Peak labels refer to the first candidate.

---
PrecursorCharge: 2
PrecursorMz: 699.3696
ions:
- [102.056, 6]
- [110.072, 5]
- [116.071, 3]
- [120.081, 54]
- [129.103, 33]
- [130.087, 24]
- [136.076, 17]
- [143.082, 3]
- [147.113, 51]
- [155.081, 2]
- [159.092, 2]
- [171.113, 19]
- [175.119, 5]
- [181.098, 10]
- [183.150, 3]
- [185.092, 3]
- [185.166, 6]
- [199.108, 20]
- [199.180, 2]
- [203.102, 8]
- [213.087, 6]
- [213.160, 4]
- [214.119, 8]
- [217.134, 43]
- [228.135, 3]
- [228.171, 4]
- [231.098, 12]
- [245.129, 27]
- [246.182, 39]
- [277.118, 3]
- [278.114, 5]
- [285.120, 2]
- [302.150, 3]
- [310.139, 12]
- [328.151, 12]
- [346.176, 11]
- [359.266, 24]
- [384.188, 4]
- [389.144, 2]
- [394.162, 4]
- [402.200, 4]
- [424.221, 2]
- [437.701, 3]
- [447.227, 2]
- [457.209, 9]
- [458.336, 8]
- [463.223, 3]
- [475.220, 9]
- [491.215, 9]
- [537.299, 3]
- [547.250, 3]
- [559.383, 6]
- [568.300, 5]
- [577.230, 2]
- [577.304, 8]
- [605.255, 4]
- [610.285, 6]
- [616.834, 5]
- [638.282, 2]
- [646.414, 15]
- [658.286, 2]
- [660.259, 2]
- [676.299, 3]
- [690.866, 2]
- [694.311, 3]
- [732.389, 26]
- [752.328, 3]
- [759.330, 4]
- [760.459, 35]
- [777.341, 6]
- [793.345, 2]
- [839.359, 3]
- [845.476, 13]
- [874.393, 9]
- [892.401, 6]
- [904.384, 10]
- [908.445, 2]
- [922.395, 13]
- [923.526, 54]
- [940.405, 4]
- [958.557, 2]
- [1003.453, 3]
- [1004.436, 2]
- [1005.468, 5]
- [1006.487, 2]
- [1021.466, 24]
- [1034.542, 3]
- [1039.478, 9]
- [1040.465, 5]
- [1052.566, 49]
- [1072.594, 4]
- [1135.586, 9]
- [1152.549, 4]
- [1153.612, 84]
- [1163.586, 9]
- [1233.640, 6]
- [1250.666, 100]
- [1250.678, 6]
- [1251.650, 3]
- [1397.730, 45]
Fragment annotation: 147.11 y1 +K, 246.18 y2 +V, 359.27 y3 +I, 458.34 y4 +V, 559.38 y5 +T, 646.41 y6 +S, 760.46 y7 +N, 923.53 y8 +Y, 1052.57 y9 +E, 1153.61 y10 +T, 577.30 y10++, 1250.67 y11 +P, 245.13 b2 +FP, 346.18 b3 +T, 475.22 b4 +E, 638.28 b5 +Y, 752.33 b6 +N, 839.36 b7 +S, 940.41 b8 +T, 1039.48 b9 +V, 1152.55 b10 +I, 129.10 y1-H2O, 130.09 y1-NH3, 228.17 y2-H2O, 568.30 y10-H2O++, 616.83 y11-H2O++, 457.21 b4-H2O, 922.40 b8-H2O, 1021.47 b9-H2O, 217.13 a2, 447.23 a4, 610.29 a5, 1397.73 precursor, 171.11 int. PT-CO, 181.10 int. PT-H2O, 185.17 int. VI-CO, 199.11 int. PT, 203.10 int. TE-CO, 213.09 int. TE-H2O, 213.16 int. VI, 231.10 int. TE, 278.11 int. YN, 310.14 int. PTE-H2O, 328.15 int. PTE, 394.16 int. TEY, 402.20 int. NSTV, 491.22 int. PTEY, 605.26 int. PTEYN, 102.06 imm E, 120.08 imm F, 136.08 imm Y
First choice: FPTEYNSTVIVK (99%)
Calculated monoisotopic mass: 1396.7238 Da
Precursor mass error: +0.6 ppm
Matched intensity: 82%
Backbone bonds with an ion: 11 of 11
Protein match: Calpain, putative cysteine peptidase, Clan CA, family C2, putative (TB927.1.2120, Q4GZ09)
Protein positions: 708-719
Neutral mass: 1396.725 Da

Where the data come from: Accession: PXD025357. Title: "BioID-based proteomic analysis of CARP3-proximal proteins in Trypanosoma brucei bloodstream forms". Species of origin: Trypanosoma brucei. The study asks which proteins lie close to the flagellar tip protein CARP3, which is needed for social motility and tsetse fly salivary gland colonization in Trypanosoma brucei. Recorded for this sample: material: cells; time: bloodstream form. Protease used: trypsin. Note that the instrument was Q Exactive. Fragment peaks have been charge-reduced to 1+ wherever their charge could be determined.